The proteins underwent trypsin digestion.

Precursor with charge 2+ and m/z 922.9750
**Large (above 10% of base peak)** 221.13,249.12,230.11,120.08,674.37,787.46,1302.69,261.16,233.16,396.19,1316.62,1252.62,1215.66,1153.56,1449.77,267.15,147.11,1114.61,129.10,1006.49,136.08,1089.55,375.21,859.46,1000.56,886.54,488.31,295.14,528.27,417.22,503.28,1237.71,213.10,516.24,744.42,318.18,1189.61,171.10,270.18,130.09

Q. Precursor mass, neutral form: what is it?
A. 1843.935 Da, which is the difference m/z − 1.00728 multiplied by 2.

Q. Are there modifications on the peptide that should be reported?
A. No.

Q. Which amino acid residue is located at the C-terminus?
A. Lysine, K.

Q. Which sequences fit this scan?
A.
1. TFFFSTNNVIGEIDIK (99%)

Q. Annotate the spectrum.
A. imm(F) at 120.08; y1-17 at 130.09; a2 at 221.13; b2 at 249.12; internal FF-28 at 267.15; internal VIG at 270.18; internal FF at 295.14; b3 at 396.19; y4 at 488.31; y6 at 674.37; y7 at 787.46; y8 at 886.54; y9 at 1000.56; y10 at 1114.61; b10-18 at 1153.56; y11 at 1215.66; y12 at 1302.69; y13 at 1449.77

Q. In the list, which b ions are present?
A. b2 and b3.

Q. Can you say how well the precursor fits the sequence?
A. Compared with the calculated m/z (922.9751), the error amounts to -0.1 ppm.

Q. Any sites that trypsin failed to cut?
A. Missed cleavages: none.